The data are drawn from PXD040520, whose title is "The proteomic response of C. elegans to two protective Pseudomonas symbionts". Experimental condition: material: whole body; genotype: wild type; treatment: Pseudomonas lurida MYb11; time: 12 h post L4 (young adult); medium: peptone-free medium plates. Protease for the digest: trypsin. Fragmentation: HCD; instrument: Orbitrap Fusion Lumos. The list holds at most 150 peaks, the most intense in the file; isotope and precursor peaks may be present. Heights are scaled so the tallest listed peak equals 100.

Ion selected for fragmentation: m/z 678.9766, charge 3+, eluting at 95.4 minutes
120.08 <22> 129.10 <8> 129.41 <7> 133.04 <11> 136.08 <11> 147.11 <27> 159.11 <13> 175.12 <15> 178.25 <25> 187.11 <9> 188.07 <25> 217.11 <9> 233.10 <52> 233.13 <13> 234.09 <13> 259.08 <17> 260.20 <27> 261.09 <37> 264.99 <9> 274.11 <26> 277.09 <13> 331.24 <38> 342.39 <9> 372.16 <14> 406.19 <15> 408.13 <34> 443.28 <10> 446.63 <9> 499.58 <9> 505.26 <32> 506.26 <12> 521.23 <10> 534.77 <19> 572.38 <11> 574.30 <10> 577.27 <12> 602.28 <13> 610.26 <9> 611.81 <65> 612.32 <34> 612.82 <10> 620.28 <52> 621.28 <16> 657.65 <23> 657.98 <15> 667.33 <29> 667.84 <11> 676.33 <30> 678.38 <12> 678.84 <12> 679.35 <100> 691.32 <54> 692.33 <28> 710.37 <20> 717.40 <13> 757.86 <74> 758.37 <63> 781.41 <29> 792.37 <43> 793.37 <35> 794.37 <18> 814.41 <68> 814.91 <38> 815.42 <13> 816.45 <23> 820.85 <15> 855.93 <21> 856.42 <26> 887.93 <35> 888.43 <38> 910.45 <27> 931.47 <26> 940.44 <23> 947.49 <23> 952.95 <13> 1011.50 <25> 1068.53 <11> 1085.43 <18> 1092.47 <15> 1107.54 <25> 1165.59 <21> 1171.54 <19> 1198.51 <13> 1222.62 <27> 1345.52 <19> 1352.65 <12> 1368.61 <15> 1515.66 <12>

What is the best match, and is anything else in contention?
MEM(ox)LYEGPHDDEAAVAIK - 0.90 or M(ox)EMLYEGPHDDEAAVAIK - 0.05
Positional isomers that this scan does not fully resolve.

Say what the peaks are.
147.11: y1
260.20: y2
331.24: y3
572.38: y6
816.45: y8
931.47: y9
1068.53: y10
534.77: y10++
1165.59: y11
1222.62: y12
611.81: y12++
676.33: y13++
757.86: y14++
814.41: y15++
887.93: y16++
261.09: b2
408.13: b3
129.10: y1-H2O
574.30: y11-H2O++
667.33: y13-H2O++
855.93: y16-CH4SO++
233.10: a2
657.65: p-CH4SO+++
259.08: EM(ox)-H2O internal
277.09: EM(ox) internal
136.08: imm(Y)
612.32: y12++ 13C
657.98: p-CH4SO+++ 13C
758.37: y14++ 13C
814.91: y15++ 13C
815.42: y15++ 13C2
856.42: y16-CH4SO++ 13C
888.43: y16++ 13C
Likely co-fragmented peptide: TGDLGGTGTC(cam)SSFTADVC(cam)AR, charge 3, m/z 678.30; its peaks: y1 175.12, b3 274.11, y3 406.19, y4 505.26, b7 602.28, y5 620.28, y6 691.32, y7 792.37